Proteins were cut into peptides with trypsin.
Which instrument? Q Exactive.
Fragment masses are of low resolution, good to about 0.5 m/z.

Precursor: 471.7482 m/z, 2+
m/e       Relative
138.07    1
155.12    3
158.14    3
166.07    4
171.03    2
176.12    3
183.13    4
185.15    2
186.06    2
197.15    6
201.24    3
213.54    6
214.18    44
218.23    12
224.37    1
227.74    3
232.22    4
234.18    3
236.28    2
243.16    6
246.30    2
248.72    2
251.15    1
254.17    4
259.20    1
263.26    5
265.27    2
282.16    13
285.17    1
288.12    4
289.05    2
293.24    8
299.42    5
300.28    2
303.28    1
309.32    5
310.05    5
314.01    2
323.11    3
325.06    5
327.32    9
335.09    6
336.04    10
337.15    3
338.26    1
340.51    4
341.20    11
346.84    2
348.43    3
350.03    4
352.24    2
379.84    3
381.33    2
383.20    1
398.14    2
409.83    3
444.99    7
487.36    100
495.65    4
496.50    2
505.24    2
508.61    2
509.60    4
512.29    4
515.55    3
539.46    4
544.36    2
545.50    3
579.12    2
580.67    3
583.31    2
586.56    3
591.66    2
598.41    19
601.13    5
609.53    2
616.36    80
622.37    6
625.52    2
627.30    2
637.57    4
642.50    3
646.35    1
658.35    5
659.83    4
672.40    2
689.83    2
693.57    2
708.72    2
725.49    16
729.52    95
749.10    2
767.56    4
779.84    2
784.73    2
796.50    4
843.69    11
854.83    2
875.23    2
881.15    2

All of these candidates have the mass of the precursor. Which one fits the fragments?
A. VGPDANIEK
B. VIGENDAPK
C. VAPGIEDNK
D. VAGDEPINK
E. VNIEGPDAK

Best fit: E
b and y ions matched in the spectrum: 5 for A, 5 for B, 7 for C, 6 for D and 9 for E.

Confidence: 99%
Fragment annotation: 218.23 y(2); 487.36 y(5); 616.36 y(6); 729.52 y(7); 843.69 y(8); 214.18 b(2); 327.32 b(3); 725.49 b(7); 796.50 b(8); 201.24 y(2)-NH3; 598.41 y(6)-H2O; 197.15 b(2)-NH3; 309.32 b(3)-H2O